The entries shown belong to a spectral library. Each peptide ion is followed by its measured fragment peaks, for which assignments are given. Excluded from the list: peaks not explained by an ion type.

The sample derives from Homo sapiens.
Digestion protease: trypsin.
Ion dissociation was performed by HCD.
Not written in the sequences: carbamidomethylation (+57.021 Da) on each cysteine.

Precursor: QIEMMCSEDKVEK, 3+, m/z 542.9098
1125.483 [27] (y9) / 994.449 [69] (y8) / 834.420 [87] (y7) / 747.392 [27] (y6) / 693.288 [42] (y11++)
684.280 [44] (y11-H2O++) / 628.766 [45] (y10++) / 618.343 [36] (y5) / 615.260 [24] (b5-H2O) / 563.248 [63] (y9++)
536.905 [79] (prec-H2O+++) / 503.317 [21] (y4) / 497.728 [72] (y8++) / 484.222 [59] (b4-H2O) / 417.714 [22] (y7++)
375.222 [20] (y3) / 354.163 [41] (b3-NH3) / 353.181 [31] (b3-H2O) / 276.155 [23] (y2) / 261.089 [21] (internal EM)
258.144 [26] (y2-H2O) / 233.095 [26] (internal EM-CO) / 225.123 [43] (b2-NH3) / 214.154 [64] (a2) / 147.112 [51] (y1)
133.043 [69] (Imm-C(cam)) / 130.086 [35] (y1-NH3) / 129.102 [66] (y1-H2O) / 104.053 [100] (Imm-M) / 102.055 [76] (Imm-E)
101.071 [28] (a1)
Conf.: 0.99

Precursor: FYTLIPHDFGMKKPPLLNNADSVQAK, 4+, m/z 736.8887
1366.738 [13] (y13) / 1269.672 [8] (y12) / 1154.095 [19] (y21++) / 1145.584 [6] (y21-NH3++) / 1059.551 [5] (y10)
1037.042 [13] (y19++) / 979.531 [8] (y18++) / 946.456 [11] (y9) / 933.487 [6] (b25+++) / 878.806 [24] (y24+++)
832.411 [8] (y8) / 807.429 [11] (y22+++) / 769.733 [71] (y21+++) / 733.137 [5] (prec-NH3++++ iso2) / 732.888 [7] (prec-NH3++++ iso1)
732.632 [5] (prec-NH3++++) / 732.378 [4] (prec-H2O++++) / 718.370 [7] (y7) / 683.867 [35] (y13++) / 653.359 [5] (y18+++)
647.334 [12] (y6) / 620.340 [5] (b5-H2O) / 532.309 [9] (y5) / 525.267 [6] (b4) / 507.260 [9] (b4-H2O)
412.186 [17] (b3) / 394.175 [13] (b3-H2O) / 378.202 [4] (internal YTL) / 360.191 [10] (internal YTL-H2O) / 350.144 [8] (internal PHD)
346.208 [7] (y3) / 311.138 [27] (b2) / 283.143 [94] (a2) / 265.117 [4] (internal YT) / 235.118 [19] (internal PH)
218.149 [8] (y2) / 215.138 [24] (internal TL) / 200.139 [5] (y2-H2O) / 197.128 [4] (internal TL-H2O) / 187.144 [13] (internal TL-CO)
147.113 [7] (y1) / 136.075 [69] (Imm-Y) / 129.102 [15] (y1-H2O) / 120.081 [100] (Imm-F) / 110.071 [6] (Imm-H)
101.071 [4] (Imm-Q)
Conf.: 0.99

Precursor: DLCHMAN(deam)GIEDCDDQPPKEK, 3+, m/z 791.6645
1647.584 [12] (b14) / 1360.560 [10] (y11) / 1231.526 [15] (y10) / 1142.463 [17] (b10) / 1116.491 [12] (y9)
1013.415 [27] (b9) / 956.466 [12] (y8) / 900.332 [34] (b8) / 843.312 [11] (b7) / 841.435 [9] (y7)
765.838 [7] (y13++) / 728.285 [33] (b6) / 726.412 [9] (y6) / 709.394 [14] (y6-NH3) / 680.791 [7] (y11++)
657.247 [19] (b5) / 616.268 [9] (y10++) / 598.354 [100] (y5) / 580.343 [8] (y5-H2O) / 558.752 [7] (y9++)
526.207 [18] (b4) / 501.303 [25] (y4) / 391.092 [11] (internal DCD) / 355.197 [18] (y6-NH3++) / 354.705 [7] (y6-H2O++)
323.207 [18] (internal PPK) / 276.155 [8] (y2) / 276.064 [9] (internal DC) / 258.145 [11] (y2-H2O) / 244.092 [10] (internal DQ)
242.150 [10] (y4-H2O++) / 226.154 [8] (internal PK) / 201.123 [12] (a2)
Conf.: 0.99

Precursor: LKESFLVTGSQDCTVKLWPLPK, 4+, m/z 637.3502
914.987 [11] (y16++) / 881.562 [8] (y7) / 865.450 [72] (y15++) / 856.448 [12] (y15-H2O++) / 817.486 [22] (b7)
815.428 [62] (y14++ iso1) / 814.926 [56] (y14++) / 805.919 [8] (y14-H2O++) / 786.914 [24] (y13++ iso1) / 786.416 [22] (y13++)
743.404 [14] (y12++ iso1) / 742.901 [11] (y12++) / 734.389 [9] (y12-NH3++) / 718.413 [66] (b6) / 700.409 [8] (b6-H2O)
678.870 [13] (y11++) / 621.358 [9] (y10++) / 605.329 [29] (b5) / 477.235 [11] (internal ESFL) / 454.302 [38] (y4)
364.151 [10] (internal ESF) / 346.140 [9] (internal ESF-H2O) / 244.166 [100] (y2) / 244.094 [10] (internal QD) / 226.155 [17] (y2-H2O)
216.098 [8] (internal SQ) / 201.123 [14] (internal VT) / 173.129 [14] (internal VT-CO) / 159.092 [12] (Imm-W) / 159.076 [14] (internal TG)
147.113 [11] (y1) / 129.102 [53] (y1-H2O) / 120.081 [79] (Imm-F) / 102.055 [12] (Imm-E) / 101.071 [10] (Imm-Q)
Conf.: 0.99